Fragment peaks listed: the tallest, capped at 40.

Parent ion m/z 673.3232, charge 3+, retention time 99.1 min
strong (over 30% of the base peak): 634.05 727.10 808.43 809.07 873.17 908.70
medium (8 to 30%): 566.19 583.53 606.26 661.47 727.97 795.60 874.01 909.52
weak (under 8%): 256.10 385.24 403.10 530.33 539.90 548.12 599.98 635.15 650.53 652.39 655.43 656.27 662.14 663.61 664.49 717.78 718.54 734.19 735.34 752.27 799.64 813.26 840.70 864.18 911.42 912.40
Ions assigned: 539.90 y10^2+; 583.53 y11^2+; 634.05 y12^2+; 727.10 y13^2+; 808.43 y14^2+; 873.17 y15^2+; 908.70 y16^2+; 606.26 y16^3+; 403.10 b4; 566.19 b5; 752.27 b6; 256.10 b3-H2O; 548.12 b5-H2O; 734.19 b6-H2O
Putative peptide: DSAEYWTSDTNALAAFKK
Confidence: 90%
Molecular formula: C90H132N22O31 | Calculated monoisotopic mass: 2016.9429 Da | Explained intensity: 66% | Bond coverage: 7 of 17 | Protein match: Lipoxygenase (KIW84_045830, A0A9D4XK01) | Protein positions: 823-840 | Neutral mass: 2016.948 Da

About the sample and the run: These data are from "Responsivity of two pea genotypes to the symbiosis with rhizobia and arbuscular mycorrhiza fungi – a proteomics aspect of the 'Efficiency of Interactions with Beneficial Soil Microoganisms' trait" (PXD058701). The sample was sourced from Lathyrus oleraceus. Experimental condition: strain: k-8274 (cv. Vendevil, highly responsive); material: root; treatment: Rhizobium leguminosarum bv. viciae RCAM 1026 + arbuscular mycorrhizal fungi; time: 4 weeks growth; medium: non-sterile soil. The sample was digested using trypsin. Acquired on LTQ Orbitrap with CID. Low-resolution MS/MS; allow 0.5 m/z on fragment masses.